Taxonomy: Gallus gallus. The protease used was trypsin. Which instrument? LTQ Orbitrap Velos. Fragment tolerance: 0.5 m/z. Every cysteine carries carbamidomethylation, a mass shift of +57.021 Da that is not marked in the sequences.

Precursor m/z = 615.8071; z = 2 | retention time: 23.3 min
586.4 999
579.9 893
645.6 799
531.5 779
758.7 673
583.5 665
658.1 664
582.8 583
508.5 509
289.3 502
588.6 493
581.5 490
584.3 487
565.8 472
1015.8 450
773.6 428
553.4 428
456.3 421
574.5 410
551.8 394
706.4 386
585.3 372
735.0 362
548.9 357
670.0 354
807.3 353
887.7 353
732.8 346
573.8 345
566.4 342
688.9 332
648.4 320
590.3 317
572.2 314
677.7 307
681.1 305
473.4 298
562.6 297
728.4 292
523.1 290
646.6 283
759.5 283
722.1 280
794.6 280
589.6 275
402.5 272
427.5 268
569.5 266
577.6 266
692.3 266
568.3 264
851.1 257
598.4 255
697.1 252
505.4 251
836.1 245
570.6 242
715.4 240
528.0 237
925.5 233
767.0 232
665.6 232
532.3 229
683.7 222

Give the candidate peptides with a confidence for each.
TNQELNEINR
Reliability: 99%

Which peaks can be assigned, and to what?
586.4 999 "b5+"
579.9 893 "?"
645.6 799 "y5+"
531.5 779 "y4+"
758.7 673 "y6+"
583.5 665 "?"
658.1 664 "?"
582.8 583 "?"
508.5 509 "y8++"
289.3 502 "y2+"
588.6 493 "?"
581.5 490 "?"
584.3 487 "?"
565.8 472 "y9++"
1015.8 450 "y8+"
773.6 428 "?"
553.4 428 "?"
456.3 421 "?"
574.5 410 "?"
551.8 394 "?"
706.4 386 "?"
585.3 372 "?"
735.0 362 "?"
548.9 357 "?"
670.0 354 "?"
807.3 353 "?"
887.7 353 "y7+"
732.8 346 "?"
573.8 345 "?"
566.4 342 "?"
688.9 332 "?"
648.4 320 "?"
590.3 317 "?"
572.2 314 "?"
677.7 307 "?"
681.1 305 "?"
473.4 298 "b4+"
562.6 297 "?"
728.4 292 "?"
523.1 290 "?"
646.6 283 "y5+ iso1"
759.5 283 "y6+ iso1"
722.1 280 "?"
794.6 280 "?"
589.6 275 "?"
402.5 272 "y3+"
427.5 268 "?"
569.5 266 "b5-NH3+"
577.6 266 "?"
692.3 266 "?"
568.3 264 "?"
851.1 257 "?"
598.4 255 "?"
697.1 252 "?"
505.4 251 "?"
836.1 245 "?"
570.6 242 "?"
715.4 240 "?"
528.0 237 "?"
925.5 233 "b8-NH3+"
767.0 232 "?"
665.6 232 "?"
532.3 229 "?"
683.7 222 "?"

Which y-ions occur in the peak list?
y2, y3, y4, y5, y6, y7, y8 and y9.

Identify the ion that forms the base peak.
m/z 586.4 is due to b5+, that is, the first 5 residues (TNQEL), charge 1+.

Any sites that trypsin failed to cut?
None.